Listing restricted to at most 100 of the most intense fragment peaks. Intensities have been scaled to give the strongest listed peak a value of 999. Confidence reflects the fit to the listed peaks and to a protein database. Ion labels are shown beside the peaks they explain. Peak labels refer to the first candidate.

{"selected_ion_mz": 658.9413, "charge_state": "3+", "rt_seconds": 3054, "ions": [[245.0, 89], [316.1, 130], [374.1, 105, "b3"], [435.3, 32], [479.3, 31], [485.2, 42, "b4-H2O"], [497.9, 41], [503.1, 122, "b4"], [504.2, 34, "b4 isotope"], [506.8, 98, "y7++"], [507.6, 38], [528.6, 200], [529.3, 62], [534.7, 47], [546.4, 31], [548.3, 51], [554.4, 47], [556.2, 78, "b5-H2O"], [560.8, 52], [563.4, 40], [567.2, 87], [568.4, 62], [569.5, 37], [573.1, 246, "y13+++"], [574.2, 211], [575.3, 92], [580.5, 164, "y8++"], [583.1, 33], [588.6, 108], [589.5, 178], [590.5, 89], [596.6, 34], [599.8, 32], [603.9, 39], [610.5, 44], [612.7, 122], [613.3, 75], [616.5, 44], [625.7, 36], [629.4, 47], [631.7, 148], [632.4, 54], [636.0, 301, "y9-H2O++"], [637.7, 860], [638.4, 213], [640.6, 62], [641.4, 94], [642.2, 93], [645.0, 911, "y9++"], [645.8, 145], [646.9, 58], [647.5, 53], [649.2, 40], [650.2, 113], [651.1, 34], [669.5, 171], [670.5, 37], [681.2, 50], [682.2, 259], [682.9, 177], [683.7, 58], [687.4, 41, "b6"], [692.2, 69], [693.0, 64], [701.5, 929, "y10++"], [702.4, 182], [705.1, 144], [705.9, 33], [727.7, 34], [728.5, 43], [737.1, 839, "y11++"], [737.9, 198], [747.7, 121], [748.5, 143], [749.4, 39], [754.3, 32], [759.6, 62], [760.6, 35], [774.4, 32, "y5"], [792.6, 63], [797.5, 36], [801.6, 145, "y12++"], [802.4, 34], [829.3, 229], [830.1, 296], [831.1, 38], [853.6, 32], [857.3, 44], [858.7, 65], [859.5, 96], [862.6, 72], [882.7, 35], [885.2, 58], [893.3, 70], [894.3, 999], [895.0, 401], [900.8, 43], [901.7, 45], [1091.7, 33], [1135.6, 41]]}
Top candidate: [-17.0265]-QFDEAIEM[+15.9949]THHM[+15.9949]WER
Probability correct: 98%
Formula: C85H119N23O28S2
Monoisotopic mass: 1973.8036 Da
Error: -0.8 ppm
Intensity explained: 31%
Backbone bonds with an ion: 8 of 14
Observed mass: 1973.802 Da
Residues whose order the peaks leave open: Q1-F2, T9-H10, H11-R15

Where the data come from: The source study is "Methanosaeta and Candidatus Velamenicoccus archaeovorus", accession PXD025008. Experimental condition: run type: fraction series; organism: Methanosaeta and Candidatus Velamenicoccus archaeovorus (enrichment culture); material: cells; medium: methanogenic medium with limonene as carbon source; fraction: gel slice 10. Proteins were digested with trypsin. Tandem mass spectra were obtained on LTQ Orbitrap Velos by means of CID fragmentation. Expect fragment mass errors of up to 0.5 m/z.